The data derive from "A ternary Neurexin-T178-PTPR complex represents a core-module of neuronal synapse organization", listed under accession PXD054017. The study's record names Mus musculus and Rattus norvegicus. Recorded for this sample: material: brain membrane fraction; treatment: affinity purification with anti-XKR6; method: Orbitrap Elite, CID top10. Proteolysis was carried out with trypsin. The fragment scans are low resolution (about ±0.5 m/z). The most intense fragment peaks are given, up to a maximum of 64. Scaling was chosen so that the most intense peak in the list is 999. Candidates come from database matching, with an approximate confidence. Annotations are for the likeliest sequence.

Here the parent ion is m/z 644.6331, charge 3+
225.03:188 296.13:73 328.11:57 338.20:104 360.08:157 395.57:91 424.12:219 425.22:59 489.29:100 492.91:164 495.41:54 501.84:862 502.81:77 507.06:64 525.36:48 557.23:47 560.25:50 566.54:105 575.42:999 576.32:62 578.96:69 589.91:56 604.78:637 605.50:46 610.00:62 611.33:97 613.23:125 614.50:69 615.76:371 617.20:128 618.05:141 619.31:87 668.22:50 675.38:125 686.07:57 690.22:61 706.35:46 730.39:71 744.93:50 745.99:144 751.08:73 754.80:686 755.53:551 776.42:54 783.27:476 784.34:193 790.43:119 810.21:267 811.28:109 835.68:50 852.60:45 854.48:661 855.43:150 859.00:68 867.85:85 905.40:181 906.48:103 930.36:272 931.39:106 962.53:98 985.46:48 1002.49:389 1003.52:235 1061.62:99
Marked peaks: 225.03 is b2, 296.13 is b3, 338.20 is y6++, 424.12 is b4, 425.22 is b4 iso1, 492.91 is y9-H2O++, 501.84 is y9++, 575.42 is y10++, 615.76 is y16+++, 668.22 is b6, 675.38 is y6, 706.35 is y12++, 745.99 is y13-H2O++, 754.80 is y13++, 783.27 is b7, 784.34 is b7 iso1, 790.43 is y7, 854.48 is y15++, 905.40 is y8, 906.48 is y8 iso1, 930.36 is b8, 931.39 is b8 iso1, 985.46 is y9-NH3, 1002.49 is y9, 1003.52 is y9 iso1
Best hit: SHAQPFDFPDDSQNAKK (99%)
Elemental formula: C84H122N24O29
Intensity explained: 61%
Backbone bonds with an ion: 11 of 16
Species: Mus musculus
Peptide ends: one end was not made by the enzyme